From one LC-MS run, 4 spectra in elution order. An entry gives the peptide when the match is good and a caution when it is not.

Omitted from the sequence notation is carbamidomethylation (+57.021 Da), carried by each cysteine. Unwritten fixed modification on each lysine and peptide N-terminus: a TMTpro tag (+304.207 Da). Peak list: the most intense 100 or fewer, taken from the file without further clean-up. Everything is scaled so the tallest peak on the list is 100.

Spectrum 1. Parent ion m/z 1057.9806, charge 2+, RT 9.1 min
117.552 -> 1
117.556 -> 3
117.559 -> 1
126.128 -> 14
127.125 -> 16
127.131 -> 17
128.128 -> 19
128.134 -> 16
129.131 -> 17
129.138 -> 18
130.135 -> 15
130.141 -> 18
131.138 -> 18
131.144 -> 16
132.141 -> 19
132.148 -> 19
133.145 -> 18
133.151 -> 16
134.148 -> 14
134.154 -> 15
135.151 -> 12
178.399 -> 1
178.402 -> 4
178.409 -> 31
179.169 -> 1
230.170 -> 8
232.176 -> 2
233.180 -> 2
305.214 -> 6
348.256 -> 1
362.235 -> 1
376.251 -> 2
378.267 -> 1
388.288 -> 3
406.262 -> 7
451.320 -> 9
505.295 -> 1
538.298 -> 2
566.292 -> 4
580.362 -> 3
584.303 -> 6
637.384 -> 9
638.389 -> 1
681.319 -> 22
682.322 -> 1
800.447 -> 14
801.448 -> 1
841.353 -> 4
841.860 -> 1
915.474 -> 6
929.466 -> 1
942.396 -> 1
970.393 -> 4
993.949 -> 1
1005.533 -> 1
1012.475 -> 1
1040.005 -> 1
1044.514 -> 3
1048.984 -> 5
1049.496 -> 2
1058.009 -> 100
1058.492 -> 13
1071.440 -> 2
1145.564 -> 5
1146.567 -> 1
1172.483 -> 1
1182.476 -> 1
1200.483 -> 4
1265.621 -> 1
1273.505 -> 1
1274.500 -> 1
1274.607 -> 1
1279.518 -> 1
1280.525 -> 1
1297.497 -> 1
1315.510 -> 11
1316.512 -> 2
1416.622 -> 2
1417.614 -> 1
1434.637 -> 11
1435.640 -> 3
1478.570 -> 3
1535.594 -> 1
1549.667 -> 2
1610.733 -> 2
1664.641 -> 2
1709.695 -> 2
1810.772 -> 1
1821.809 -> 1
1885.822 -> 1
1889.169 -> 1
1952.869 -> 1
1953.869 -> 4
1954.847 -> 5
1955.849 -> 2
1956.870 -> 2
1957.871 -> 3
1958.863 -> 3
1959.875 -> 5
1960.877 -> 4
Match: TCN(deam)CETEDYGEK
Chance of being right: 99%
Molecular formula: C74[13C]14H137N17[15N]4O34S2
Explained intensity: 66%
Order taken from the database: none
Labelled peaks: b3 = 681.319 | tag reporter = 132.141 | tag reporter = 128.128 | tag reporter = 132.148 | tag reporter = 133.145 | tag reporter = 130.141 | tag reporter = 129.138 | tag reporter = 131.138 | tag reporter = 127.131 | tag reporter = 129.131 | tag reporter = 131.144 | tag reporter = 127.125 | tag reporter = 128.134 | tag reporter = 133.151 | tag reporter = 134.154 | tag reporter = 130.135 | tag reporter = 134.148 | y4 = 800.447 | tag reporter = 126.128 | tag reporter = 135.151 | y9 = 1434.637 | b8 = 1315.510 | y3 = 637.384 | y1 = 451.320 | b1 = 406.262 | y5 = 915.474 | whole tag = 305.214 | y7 = 1145.564 | b2 = 566.292 | b4 = 841.353 | b5 = 970.393 | b7 = 1200.483 | y9 iso1 = 1435.640 | y6 = 1044.514 | y2 = 580.362 | b9 = 1478.570 | y10 = 1549.667 | b8 iso1 = 1316.512 | b6 = 1071.440 | y11 = 1709.695 | b11 = 1664.641 | y9-H2O = 1416.622 | a2 = 538.298 | b3 iso1 = 682.322 | a5 = 942.396 | y4 iso1 = 801.448 | y8 = 1274.607 | b10 = 1535.594 | y9-H2O iso1 = 1417.614 | a1 = 378.267 | b8-H2O = 1297.497 | y7 iso1 = 1146.567 | b7-H2O = 1182.476 | y3 iso1 = 638.389 | a7 = 1172.483

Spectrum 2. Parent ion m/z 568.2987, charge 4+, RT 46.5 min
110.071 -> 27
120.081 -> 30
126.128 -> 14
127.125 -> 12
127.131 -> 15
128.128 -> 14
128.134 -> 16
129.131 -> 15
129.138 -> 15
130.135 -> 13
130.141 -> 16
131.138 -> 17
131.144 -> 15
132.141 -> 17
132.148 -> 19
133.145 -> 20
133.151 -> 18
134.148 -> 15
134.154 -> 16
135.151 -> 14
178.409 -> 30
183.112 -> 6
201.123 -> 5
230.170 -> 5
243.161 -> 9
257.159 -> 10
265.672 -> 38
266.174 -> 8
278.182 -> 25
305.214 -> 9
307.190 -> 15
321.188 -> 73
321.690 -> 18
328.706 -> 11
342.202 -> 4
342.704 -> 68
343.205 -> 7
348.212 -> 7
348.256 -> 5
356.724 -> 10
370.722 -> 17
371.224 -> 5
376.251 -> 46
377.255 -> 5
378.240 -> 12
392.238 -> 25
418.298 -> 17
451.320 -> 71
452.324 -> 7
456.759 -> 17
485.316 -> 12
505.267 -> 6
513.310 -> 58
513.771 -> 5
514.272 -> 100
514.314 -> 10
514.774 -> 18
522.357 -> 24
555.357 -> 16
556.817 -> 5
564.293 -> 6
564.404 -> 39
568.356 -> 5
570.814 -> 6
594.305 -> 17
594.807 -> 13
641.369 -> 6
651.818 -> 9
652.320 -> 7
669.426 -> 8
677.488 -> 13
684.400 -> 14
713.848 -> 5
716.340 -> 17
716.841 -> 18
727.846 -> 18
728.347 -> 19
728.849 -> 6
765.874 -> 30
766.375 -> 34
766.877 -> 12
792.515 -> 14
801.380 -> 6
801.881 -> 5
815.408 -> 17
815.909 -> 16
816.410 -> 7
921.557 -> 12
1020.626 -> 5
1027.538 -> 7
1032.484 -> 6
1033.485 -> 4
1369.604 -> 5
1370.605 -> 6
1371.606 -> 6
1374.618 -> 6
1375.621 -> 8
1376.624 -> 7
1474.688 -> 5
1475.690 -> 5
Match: AHQVVEDGYEFFAK with a sodium ion in place of a proton (+21.982 Da) (unlocalised)
Chance of being right: 90%
Labelled peaks: b3^2+ = 321.188 | y1 = 451.320 | b2 = 513.310 | b1 = 376.251 | y10^2+ iso1 = 766.375 | y10^2+ = 765.874 | immonium F = 120.081 | immonium H = 110.071 | y2 = 522.357 | tag reporter = 133.145 | b10^2+ iso1 = 728.347 | tag reporter = 132.148 | tag reporter = 133.151 | y9^2+ iso1 = 716.841 | b10^2+ = 727.846 | b3^2+ iso1 = 321.690 | y9^2+ = 716.340 | tag reporter = 131.138 | tag reporter = 132.141 | y11^2+ = 815.408 | b4^2+ = 370.722 | y11^2+ iso1 = 815.909 | tag reporter = 128.134 | tag reporter = 134.154 | tag reporter = 130.141 | tag reporter = 129.138 | tag reporter = 134.148 | tag reporter = 131.144 | tag reporter = 127.131 | tag reporter = 129.131 | tag reporter = 135.151 | tag reporter = 126.128 | tag reporter = 128.128 | tag reporter = 130.135 | a2 = 485.316 | tag reporter = 127.125 | y10^2+ iso2 = 766.877 | b2^2+ = 257.159 | b2 iso1 = 514.314 | y8^2+ = 651.818 | whole tag = 305.214 | y3 = 669.426 | y11^2+ iso2 = 816.410 | y8^2+ iso1 = 652.320 | y1 iso1 = 452.324 | b3 = 641.369 | b10^2+ iso2 = 728.849 | b11^2+ = 801.380 | b4^2+ iso1 = 371.224 | a1 = 348.256 | b1 iso1 = 377.255 | b11^2+ iso1 = 801.881

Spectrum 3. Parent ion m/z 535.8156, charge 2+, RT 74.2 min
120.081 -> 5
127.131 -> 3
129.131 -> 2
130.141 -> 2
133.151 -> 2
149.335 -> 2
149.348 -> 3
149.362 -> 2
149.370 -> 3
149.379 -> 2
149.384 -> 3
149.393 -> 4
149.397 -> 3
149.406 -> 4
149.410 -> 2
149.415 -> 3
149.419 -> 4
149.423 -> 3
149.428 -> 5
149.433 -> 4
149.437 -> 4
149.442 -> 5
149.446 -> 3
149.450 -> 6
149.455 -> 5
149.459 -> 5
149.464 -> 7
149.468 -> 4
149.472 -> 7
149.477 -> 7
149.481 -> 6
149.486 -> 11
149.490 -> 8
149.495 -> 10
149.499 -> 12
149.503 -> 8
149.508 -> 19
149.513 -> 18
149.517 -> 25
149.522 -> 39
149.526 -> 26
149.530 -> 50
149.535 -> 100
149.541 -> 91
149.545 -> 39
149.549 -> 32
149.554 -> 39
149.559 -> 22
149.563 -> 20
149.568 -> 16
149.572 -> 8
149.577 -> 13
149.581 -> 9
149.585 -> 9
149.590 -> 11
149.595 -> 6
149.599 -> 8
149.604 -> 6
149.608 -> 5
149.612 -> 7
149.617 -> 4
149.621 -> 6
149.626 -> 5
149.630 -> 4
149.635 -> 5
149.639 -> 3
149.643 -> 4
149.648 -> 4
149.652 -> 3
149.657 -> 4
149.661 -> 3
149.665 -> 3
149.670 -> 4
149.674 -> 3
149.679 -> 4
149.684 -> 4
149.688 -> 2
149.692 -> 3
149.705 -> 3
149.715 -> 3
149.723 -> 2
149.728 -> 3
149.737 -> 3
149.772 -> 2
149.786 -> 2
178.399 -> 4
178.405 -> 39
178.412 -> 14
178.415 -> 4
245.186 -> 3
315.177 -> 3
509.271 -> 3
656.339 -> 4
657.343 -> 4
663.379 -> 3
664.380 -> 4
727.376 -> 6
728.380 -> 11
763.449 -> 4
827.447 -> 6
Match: no peptide assigned

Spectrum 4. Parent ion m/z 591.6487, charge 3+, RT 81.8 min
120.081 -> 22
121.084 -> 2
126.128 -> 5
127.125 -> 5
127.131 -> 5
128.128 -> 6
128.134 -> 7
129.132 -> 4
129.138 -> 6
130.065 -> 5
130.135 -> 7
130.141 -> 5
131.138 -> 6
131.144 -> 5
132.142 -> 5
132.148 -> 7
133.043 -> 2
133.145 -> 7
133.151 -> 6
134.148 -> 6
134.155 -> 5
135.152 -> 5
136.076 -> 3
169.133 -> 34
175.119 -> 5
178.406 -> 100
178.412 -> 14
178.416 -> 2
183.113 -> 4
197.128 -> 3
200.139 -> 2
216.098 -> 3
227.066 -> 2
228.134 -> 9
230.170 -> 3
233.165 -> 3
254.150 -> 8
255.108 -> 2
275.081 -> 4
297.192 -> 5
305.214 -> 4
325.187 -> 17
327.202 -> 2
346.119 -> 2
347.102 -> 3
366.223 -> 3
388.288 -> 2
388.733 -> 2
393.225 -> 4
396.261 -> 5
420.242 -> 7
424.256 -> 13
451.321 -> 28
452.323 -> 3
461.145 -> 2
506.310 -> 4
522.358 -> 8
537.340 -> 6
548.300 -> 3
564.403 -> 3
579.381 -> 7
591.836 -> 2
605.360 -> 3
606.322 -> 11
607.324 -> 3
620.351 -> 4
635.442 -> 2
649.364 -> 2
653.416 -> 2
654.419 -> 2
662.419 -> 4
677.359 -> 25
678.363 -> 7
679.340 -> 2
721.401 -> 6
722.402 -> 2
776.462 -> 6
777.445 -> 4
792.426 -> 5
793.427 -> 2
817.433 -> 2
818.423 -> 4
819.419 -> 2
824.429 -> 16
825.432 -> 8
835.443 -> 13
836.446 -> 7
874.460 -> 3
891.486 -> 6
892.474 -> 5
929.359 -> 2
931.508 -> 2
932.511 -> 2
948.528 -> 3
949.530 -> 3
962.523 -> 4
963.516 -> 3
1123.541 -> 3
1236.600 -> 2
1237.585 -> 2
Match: DWAFINTNIFAR isolated at M+1
Chance of being right: 90%
Molecular formula: C77[13C]7H123N19[15N]2O21
Explained intensity: 42%
Order taken from the database: F10-A11
Labelled peaks: b3 = 677.359 | immonium F = 120.081 | b4 = 824.429 | y7 = 835.443 | b2 = 606.322 | b4 iso1 = 825.432 | b3 iso1 = 678.363 | tag reporter = 130.135 | tag reporter = 132.148 | y7 iso1 = 836.446 | b1 = 420.242 | tag reporter = 133.145 | tag reporter = 128.134 | y6 = 721.401 | tag reporter = 129.138 | tag reporter = 128.128 | tag reporter = 131.138 | tag reporter = 133.151 | tag reporter = 134.148 | tag reporter = 135.152 | tag reporter = 127.125 | tag reporter = 130.141 | tag reporter = 131.144 | tag reporter = 127.131 | tag reporter = 132.142 | tag reporter = 134.155 | tag reporter = 126.128 | y1 = 175.119 | y4 = 506.310 | tag reporter = 129.132 | whole tag = 305.214 | y3 = 393.225 | y5 = 620.351 | y7-NH3 = 818.423 | y8 = 948.528 | y9^2+ = 548.300 | y8 iso1 = 949.530 | b2 iso1 = 607.324 | y7-NH3 iso1 = 819.419 | y7-H2O = 817.433 | y6 iso1 = 722.402 | a3 = 649.364 | y8-NH3 iso1 = 932.511 | immonium F iso1 = 121.084 | y8-NH3 = 931.508

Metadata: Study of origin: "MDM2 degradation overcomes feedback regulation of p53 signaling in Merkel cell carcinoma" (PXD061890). Species: Homo sapiens. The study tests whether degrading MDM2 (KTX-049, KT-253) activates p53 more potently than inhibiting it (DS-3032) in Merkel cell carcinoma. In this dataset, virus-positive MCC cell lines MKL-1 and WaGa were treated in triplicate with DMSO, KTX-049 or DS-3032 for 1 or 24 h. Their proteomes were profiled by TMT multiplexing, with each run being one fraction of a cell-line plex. Enzymatic digestion was performed using trypsin. The fragmentation method was HCD, and the measurements were made on Orbitrap Fusion Lumos.